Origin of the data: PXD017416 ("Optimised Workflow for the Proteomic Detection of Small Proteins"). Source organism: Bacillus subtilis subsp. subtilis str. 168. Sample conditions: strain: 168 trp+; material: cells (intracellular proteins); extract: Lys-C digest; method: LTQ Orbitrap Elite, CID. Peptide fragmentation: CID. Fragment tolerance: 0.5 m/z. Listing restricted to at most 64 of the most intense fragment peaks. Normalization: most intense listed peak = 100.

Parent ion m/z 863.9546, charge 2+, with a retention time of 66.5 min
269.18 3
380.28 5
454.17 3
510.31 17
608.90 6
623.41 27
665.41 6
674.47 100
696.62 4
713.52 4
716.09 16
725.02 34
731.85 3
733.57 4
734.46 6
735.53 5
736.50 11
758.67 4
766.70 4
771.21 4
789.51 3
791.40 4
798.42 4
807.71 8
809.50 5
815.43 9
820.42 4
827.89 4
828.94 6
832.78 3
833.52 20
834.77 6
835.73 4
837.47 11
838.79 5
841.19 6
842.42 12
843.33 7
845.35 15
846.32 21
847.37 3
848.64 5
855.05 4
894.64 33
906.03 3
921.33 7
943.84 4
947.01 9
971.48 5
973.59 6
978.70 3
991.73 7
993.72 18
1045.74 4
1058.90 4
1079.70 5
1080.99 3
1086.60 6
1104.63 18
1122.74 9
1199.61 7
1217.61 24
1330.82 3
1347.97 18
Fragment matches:
m/z 269.18: y2
m/z 510.31: y4
m/z 623.41: y5
m/z 736.50: y6
m/z 807.71: y7
m/z 894.64: y8
m/z 993.72: y9
m/z 1122.74: y10
m/z 1347.97: y12
m/z 674.47: y12^2+
m/z 725.02: y13^2+
m/z 734.46: b6
m/z 833.52: b7
m/z 991.73: b9
m/z 1104.63: b10
m/z 1217.61: b11
m/z 815.43: b7-H2O
m/z 973.59: b9-H2O
m/z 1086.60: b10-H2O
m/z 1199.61: b11-H2O
m/z 716.09: y13-H2O^2+ or b6-H2O
m/z 855.05: precursor-H2O^2+
Interpretation: DYTPQEVSAIILQHL (prob. 99%)
Mods: none; Error: +0.5 ppm; Matched intensity: 63%; Bonds covered: 10 of 14; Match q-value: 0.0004; Species: Bacillus subtilis; Cleavage: one end was not made by the enzyme; Residues the ladder does not order: D1-Y2, P4-Q5, L12-Q13, H14-L15